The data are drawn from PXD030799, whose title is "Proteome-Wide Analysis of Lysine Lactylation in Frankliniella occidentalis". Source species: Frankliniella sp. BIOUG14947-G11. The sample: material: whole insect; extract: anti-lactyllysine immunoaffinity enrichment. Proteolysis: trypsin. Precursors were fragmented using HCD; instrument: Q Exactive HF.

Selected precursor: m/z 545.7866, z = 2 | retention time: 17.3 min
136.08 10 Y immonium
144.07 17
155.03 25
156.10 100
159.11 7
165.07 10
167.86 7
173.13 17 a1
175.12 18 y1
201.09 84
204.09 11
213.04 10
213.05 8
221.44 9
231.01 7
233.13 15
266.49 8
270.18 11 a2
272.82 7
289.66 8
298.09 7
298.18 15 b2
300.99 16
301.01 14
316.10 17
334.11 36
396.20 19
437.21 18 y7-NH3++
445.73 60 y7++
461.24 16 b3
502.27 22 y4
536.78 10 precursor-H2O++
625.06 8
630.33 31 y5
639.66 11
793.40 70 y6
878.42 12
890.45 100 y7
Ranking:
1) K(lac)PYQNVNR (fairly high)
Elemental formula: C47H75N15O15 | Error: +1.8 ppm | Matched intensity: 46% | Bond coverage: 5 of 7 | Neutral mass: 1089.559 Da